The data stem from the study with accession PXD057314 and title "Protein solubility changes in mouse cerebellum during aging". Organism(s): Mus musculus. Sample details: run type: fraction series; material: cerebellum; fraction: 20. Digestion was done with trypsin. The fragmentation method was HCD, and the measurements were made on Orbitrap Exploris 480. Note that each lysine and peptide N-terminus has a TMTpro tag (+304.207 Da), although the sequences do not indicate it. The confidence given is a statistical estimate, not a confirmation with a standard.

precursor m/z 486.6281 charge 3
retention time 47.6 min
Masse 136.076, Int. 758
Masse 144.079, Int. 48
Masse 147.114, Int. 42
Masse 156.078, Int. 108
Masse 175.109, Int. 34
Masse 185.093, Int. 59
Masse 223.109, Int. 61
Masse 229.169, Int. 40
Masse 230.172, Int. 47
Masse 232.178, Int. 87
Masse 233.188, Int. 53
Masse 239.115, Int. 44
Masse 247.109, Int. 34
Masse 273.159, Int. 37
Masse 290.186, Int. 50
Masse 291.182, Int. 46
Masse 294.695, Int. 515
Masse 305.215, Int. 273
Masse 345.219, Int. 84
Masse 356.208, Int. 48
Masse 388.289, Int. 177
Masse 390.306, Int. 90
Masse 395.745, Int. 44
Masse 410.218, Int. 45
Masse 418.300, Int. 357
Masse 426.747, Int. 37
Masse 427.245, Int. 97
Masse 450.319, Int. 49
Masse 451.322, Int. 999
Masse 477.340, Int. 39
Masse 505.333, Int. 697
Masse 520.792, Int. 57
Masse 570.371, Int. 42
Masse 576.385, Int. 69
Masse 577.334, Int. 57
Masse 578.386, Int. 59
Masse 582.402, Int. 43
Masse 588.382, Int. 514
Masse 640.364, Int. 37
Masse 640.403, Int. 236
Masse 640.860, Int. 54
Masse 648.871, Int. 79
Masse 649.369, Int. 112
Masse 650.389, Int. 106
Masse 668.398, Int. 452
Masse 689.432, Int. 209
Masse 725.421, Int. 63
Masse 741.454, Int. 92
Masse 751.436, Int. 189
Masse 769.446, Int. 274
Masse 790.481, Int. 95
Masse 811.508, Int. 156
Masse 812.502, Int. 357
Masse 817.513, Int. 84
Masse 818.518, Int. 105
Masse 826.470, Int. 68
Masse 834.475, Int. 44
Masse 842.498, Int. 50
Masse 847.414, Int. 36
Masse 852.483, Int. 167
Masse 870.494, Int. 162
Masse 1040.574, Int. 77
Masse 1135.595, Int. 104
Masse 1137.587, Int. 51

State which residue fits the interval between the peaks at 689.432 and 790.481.
The two peaks differ by 101.049; this matches threonine (T), residue mass 101.048.

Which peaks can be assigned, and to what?
451.322 y1 +K; 588.382 y2 +H; 294.695 y2(2+); 689.432 y3 +T; 345.219 y3(2+); 790.481 y4 +T; 395.745 y4(2+); 1040.574 y6 +SY; 520.792 y6(2+); 418.300 b1 +L; 505.333 b2 +S; 668.398 b3 +Y; 769.446 b4 +T; 870.494 b5 +T; 570.371 y2-18; 650.389 b3-18; 751.436 b4-18; 852.483 b5-18; 390.306 a1; 477.340 a2; 640.403 a3; 741.454 a4; 842.498 a5; 239.115 int TH; 136.076 Imm-Y; 305.215 intact tag

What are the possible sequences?
LSYTTHK
Confidence: near certain, 99%
Other contenders: none in contention